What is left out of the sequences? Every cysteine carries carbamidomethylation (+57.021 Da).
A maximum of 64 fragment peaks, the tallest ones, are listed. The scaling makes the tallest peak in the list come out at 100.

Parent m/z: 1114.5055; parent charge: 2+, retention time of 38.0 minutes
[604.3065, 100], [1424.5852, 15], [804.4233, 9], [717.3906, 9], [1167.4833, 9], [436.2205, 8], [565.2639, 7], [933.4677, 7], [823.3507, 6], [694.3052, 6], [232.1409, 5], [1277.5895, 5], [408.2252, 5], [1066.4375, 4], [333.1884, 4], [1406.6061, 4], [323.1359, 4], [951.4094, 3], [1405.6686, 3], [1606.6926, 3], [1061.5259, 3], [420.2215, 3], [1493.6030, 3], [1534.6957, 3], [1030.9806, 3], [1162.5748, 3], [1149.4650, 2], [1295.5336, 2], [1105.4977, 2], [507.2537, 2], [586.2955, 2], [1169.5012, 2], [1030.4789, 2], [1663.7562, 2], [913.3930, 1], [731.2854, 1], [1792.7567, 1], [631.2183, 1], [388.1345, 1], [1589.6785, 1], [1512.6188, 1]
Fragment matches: 232.1409 y2, 333.1884 y3, 420.2215 y4, 507.2537 y5, 604.3065 y6, 717.3906 y7, 804.4233 y8, 933.4677 y9, 1061.5259 y10, 1162.5748 y11, 1277.5895 y12, 1405.6686 y13, 1534.6957 y14, 1663.7562 y15, 1030.4789 y19(2+), 323.1359 b4, 436.2205 b5, 565.2639 b6, 694.3052 b7, 823.3507 b8, 951.4094 b9, 1066.4375 b10, 1167.4833 b11, 1295.5336 b12, 1424.5852 b13, 586.2955 y6-H2O, 1149.4650 b11-H2O, 1493.6030 b14-H2O, 1606.6926 b15-H2O, 408.2252 a5, 1105.4977 parent-H2O(2+), 388.1345 internal EEE, 1030.9806 y19(2+) iso1
Candidate: (pyro)-QGPGLEEEQDTQESLPSSTGR
P(correct): 0.99
Mods: cyclisation to pyroglutamate on the N-terminus | Monoisotopic mass: 2226.9877 Da | Matched intensity: 95% | Bond coverage: 17 of 20 | Protein: Serine/threonine-protein kinase SIK1 (SIK1, P57059) | Protein positions: 450-470 | Taxon: Homo sapiens

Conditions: The origin of the sample is Homo sapiens. Enzyme used for proteolysis: trypsin. Fragmentation method: HCD.